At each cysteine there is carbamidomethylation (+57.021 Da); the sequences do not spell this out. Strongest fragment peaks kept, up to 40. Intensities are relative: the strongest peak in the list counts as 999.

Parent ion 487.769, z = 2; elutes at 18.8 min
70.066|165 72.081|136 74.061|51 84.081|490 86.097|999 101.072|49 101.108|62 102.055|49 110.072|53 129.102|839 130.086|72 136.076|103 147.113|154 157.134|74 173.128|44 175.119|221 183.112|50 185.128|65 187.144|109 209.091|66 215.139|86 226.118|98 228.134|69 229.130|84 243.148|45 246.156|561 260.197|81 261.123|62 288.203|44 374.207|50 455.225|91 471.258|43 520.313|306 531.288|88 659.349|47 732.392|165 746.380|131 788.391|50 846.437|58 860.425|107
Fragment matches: {"Imm-P": 70.066, "Imm-K-17": 84.081, "Imm-L/I": 86.097, "a(1)": 101.108, "y(1)-18": 129.102, "y(1)-17": 130.086, "Imm-Y": 136.076, "y(1)": 147.113, "b(2)-17": 226.118, "b(2)": 243.148, "y(2)": 260.197, "internal PYL": 374.207, "b(4)": 455.225, "y(4)": 520.313, "y(6)": 732.392, "y(7)": 846.437}
Top candidate: KNPDPYLK 99%
Modified residues: none; Intensity explained: 62%; Backbone bonds with an ion: 5 of 7; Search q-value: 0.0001; From protein: Small ribosomal subunit protein eS1 (GL50803_16265, A8BS79); Position in protein: 17-24; Observed mass: 973.523 Da; Order not fixed by the main ion series: P3-D4, P5-Y6

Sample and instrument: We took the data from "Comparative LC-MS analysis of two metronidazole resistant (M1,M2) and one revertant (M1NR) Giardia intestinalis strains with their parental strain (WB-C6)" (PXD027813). Organism of origin: Giardia lamblia ATCC 50803. Sample conditions: material: trophozoite cells; medium: TYI-S-33; strain: WB-C6; genotype: parental, metronidazole sensitive. Peptides were generated by digestion with trypsin. Fragmentation was carried out by HCD, with Q Exactive Plus as the instrument.